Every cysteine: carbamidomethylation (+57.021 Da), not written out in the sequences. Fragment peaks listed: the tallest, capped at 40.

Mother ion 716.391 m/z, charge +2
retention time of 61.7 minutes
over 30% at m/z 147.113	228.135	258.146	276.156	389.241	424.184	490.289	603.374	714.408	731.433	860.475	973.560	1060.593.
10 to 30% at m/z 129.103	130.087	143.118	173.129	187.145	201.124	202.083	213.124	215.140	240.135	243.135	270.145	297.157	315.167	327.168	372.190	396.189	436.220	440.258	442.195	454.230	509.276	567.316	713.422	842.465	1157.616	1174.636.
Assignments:
147.113 y1 +K
276.156 y2 +E
389.241 y3 +L
490.289 y4 +T
603.374 y5 +L
731.433 y6 +Q
860.475 y7 +E
973.560 y8 +L
1060.593 y9 +S
1174.636 y10 +N
258.146 b3 +SGL
372.190 b4 +N
129.103 y1-H2O
130.087 y1-NH3
713.422 y6-H2O
714.408 y6-NH3
842.465 y7-H2O
1157.616 y10-NH3
240.135 b3-H2O
442.195 b5-NH3
173.129 SL-CO internal
187.145 LT-CO internal
201.124 SL internal
202.083 NS internal
215.140 LT internal
228.135 LN internal
243.135 LE internal
297.157 LNS-H2O internal
315.167 LNS internal
Leading candidate: SGLNSLEQLTLEK
P(correct): 99%
PTMs: none; Chemical formula: C61H106N16O23; Monoisotopic mass: 1430.7617 Da; Bond coverage: 10 of 12; Source protein: Leucine-rich repeat and immunoglobulin-like domain-containing nogo receptor-interacting protein 1 (LINGO1, Q96FE5); Organism: Homo sapiens

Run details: Sample organism: Homo sapiens. The experiment used HCD for fragmentation.